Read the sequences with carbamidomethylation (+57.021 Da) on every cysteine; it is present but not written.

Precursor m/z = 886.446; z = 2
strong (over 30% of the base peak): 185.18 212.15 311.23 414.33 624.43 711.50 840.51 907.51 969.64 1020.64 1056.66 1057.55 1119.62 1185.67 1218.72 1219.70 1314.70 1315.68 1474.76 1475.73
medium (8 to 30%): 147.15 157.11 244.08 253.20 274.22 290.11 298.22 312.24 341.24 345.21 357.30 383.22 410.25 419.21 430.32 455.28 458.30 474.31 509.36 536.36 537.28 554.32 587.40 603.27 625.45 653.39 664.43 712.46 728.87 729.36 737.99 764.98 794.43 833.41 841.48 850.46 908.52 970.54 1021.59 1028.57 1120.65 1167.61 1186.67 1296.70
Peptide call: IAICEESEESPLGPIK (confident)
PTMs: only the fixed ones | Elemental formula: C76H126N18O28S | Calculated mass: 1770.8710 Da | Bonds covered: 12 of 15 | Species: Nitrosopumilus maritimus | Measured neutral mass: 1770.877 Da
Annotation:
147.15 y(1)
157.11 a(2)
185.18 b(2)
298.22 b(3)
357.30 y(3)
414.33 y(4)
430.32 a(4)
458.30 b(4)
509.36 y(5)-H2O
587.40 b(5)
624.43 y(6)
625.45 y(6) isotope
711.50 y(7)
712.46 y(7) isotope
737.99 y(13)^2
794.43 y(14)^2
840.51 y(8)
841.48 y(8) isotope
969.64 y(9)
970.54 y(9) isotope
1056.66 y(10)
1057.55 y(10) isotope
1167.61 y(11)-H2O
1185.67 y(11)
1186.67 y(11) isotope
1296.70 y(12)-H2O
1314.70 y(12)
1315.68 y(12) isotope
1474.76 y(13)
1475.73 y(13) isotope

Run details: The sample material stems from Nitrosopumilus maritimus SCM1. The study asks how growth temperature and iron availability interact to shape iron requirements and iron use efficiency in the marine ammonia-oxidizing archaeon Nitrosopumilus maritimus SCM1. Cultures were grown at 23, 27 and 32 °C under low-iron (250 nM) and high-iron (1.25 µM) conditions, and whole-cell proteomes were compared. Sample details: strain: SCM1; material: whole cells; medium: trace metal clean medium with 1 mM ammonia. Proteins were digested with trypsin. Spectra from Orbitrap Fusion. Fragment tolerance: 0.5 m/z.